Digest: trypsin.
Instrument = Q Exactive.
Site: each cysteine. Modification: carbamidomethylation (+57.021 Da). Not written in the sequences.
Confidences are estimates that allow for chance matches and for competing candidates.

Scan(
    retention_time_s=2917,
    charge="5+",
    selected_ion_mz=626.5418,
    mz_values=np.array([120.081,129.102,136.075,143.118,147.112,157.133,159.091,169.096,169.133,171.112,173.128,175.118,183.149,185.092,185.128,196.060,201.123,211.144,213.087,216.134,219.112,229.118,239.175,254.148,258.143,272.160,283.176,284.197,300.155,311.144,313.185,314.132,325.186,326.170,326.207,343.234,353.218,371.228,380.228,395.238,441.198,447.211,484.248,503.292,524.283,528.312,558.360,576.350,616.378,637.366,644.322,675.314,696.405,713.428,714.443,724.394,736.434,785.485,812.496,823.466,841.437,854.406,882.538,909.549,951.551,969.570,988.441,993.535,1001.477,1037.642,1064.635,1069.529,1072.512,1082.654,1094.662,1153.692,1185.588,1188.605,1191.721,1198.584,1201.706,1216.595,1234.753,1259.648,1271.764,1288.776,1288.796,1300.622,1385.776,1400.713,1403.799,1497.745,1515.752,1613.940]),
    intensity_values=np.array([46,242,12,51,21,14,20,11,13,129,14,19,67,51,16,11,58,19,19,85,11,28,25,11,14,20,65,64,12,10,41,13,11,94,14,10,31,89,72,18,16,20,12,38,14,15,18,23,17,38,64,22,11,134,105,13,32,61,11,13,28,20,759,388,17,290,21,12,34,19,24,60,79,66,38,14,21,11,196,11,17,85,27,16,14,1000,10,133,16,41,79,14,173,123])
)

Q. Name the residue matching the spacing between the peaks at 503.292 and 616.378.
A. The step is 113.086; leucine or isoleucine (L/I) has residue mass 113.084 and matches it.

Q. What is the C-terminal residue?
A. That is arginine (R).

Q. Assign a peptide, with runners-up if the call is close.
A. SKPSKPSEPMFALDPIDPPGKPVPLNITR (confidence 99%)

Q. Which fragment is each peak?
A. 120.081 -> imm(F) | 157.133 -> internal-AL-CO | 175.118 -> y(1) | 183.149 -> internal-PI-CO | 185.092 -> internal-PS | 185.128 -> internal-AL | 201.123 -> internal-LD-CO | 211.144 -> internal-PI | 213.087 -> internal-DP | 216.134 -> b(2) | 219.112 -> internal-FA | 229.118 -> internal-LD | 283.176 -> internal-PGK | 300.155 -> internal-ALD | 313.185 -> b(3) | 314.132 -> internal-PSE | 325.186 -> internal-PLN | 326.170 -> internal-LDP | 380.228 -> internal-PPGK | 441.198 -> internal-DPID | 503.292 -> y(4) | 528.312 -> b(5) | 576.350 -> internal-PPGKPV | 616.378 -> y(5) | 644.322 -> b(12)²⁺ | 675.314 -> internal-PMFALD | 696.405 -> y(6)-NH3 | 713.428 -> y(6) | 812.496 -> y(7) | 841.437 -> b(8) | 909.549 -> y(8) | 1037.642 -> y(9) | 1069.529 -> b(10) | 1094.662 -> y(10) | 1188.605 -> a(11) | 1191.721 -> y(11) | 1198.584 -> b(11)-H2O | 1216.595 -> b(11) | 1288.776 -> y(12) | 1385.776 -> y(13)-H2O | 1400.713 -> b(13) | 1403.799 -> y(13) | 1497.745 -> b(14)-H2O | 1515.752 -> b(14) | 1613.940 -> y(15)

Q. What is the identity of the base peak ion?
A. Peak m/z 1288.776 -> y(12): the last 12 residues (PPGKPVPLNITR), charge 1+.

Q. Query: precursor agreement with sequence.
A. Since the calculated m/z is 626.5421, the error works out to -0.4 ppm.

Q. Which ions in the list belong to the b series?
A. b2, b3, b5, b8, b10, b11, b12, b13 and b14.

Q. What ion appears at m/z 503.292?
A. The signal at m/z 503.292 corresponds to y(4), namely the last 4 residues (NITR), charge 1+.